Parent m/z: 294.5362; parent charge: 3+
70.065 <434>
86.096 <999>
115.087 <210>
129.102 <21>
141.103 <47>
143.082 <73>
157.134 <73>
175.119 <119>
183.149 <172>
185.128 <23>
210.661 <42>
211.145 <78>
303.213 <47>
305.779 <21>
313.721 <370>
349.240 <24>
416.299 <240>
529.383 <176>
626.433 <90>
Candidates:
- LAAPLLKR (99%)
Modifications: none
Chemical formula: C41H76N12O9
Precursor error: +1.1 ppm
Explained intensity: 96%
Measured neutral mass: 880.587 Da
Order not fixed by the main ion series: L1-A2
Peaks accounted for: 70.07 is Imm-P | 86.10 is Imm-L/I | 115.09 is internal AA-CO | 143.08 is internal AA | 157.13 is a2 | 175.12 is y1 | 183.15 is internal PL-CO | 185.13 is b2 | 211.15 is internal PL | 303.21 is y2 | 313.72 is y5^2 | 349.24 is y6^2 | 416.30 is y3 | 529.38 is y4 | 626.43 is y5

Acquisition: The peptides result from digestion with trypsin. Which instrument? Q Exactive.